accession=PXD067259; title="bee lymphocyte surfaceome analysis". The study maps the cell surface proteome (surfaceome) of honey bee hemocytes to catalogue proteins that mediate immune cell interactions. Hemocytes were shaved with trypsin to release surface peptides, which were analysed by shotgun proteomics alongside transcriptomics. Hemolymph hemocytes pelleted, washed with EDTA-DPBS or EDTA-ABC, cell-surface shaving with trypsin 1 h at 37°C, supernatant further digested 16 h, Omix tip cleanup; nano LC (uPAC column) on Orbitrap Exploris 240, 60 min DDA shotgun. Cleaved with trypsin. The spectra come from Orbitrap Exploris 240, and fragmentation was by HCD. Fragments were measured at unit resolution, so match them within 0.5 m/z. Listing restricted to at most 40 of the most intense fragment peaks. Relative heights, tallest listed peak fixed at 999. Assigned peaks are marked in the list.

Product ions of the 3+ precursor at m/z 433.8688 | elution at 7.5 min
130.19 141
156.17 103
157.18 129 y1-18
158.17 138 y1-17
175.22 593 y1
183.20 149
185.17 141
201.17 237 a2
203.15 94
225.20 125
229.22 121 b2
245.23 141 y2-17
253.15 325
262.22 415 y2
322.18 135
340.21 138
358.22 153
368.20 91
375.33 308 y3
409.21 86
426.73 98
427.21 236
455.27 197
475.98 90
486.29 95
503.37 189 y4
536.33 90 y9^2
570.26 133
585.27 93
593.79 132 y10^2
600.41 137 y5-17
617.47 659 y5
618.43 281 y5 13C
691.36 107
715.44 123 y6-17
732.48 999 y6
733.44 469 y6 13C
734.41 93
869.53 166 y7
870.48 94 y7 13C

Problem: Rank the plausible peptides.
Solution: IDSDHDNQLSR
ID confidence: 99%
Other possibilities: -

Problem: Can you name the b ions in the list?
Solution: b2.

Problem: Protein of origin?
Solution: peptidylprolyl isomerase (LOC413785, A0A7M7L612), residues 158 to 168.

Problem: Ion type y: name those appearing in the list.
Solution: y1, y2, y3, y4, y5, y6, y7, y9 and y10.